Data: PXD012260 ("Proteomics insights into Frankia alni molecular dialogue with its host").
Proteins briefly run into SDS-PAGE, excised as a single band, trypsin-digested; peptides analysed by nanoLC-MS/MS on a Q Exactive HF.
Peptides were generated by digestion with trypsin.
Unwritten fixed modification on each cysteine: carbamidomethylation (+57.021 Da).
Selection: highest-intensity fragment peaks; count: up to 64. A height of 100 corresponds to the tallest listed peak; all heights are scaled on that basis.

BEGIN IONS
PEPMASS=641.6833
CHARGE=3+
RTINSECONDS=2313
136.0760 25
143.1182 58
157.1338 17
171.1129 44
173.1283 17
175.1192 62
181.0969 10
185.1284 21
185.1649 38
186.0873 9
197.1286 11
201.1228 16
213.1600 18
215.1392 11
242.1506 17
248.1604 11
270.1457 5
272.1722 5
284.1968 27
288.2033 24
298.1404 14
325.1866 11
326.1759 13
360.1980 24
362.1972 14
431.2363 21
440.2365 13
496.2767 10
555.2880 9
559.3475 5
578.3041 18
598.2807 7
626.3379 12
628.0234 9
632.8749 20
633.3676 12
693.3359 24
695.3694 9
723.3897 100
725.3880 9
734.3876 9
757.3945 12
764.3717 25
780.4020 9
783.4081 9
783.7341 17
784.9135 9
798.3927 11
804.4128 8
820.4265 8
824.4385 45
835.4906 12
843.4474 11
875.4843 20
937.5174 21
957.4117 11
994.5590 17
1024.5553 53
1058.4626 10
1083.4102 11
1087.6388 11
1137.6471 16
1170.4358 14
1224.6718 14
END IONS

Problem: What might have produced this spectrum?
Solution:
* AVIAGGTESLSLTPSVHQR | 99%

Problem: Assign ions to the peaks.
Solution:
a2 143.12
int. IA-CO 157.13
b2 171.11
int. SL-CO 173.13
y1 175.12
int. IA 185.13
int. VI-CO 185.16
int. AGG 186.09
int. LT-H2O 197.13
int. SL 201.12
int. VI 213.16
int. LT 215.14
int. IAG 242.15
b3 284.20
y6++ 362.20
y3 440.24
y5 626.34
y6 723.39
y15++ 784.91
y16++ 820.43
y7 824.44
y8 937.52
y9 1024.56
y10 1137.65
y11 1224.67
Likely co-fragmented peptide: AAGGQAVANSDDVADFAGAGR/3 at m/z 640.63, with y4 360.20, y5 431.24, b7 555.29, y6 578.30, y7 693.34, y8 764.37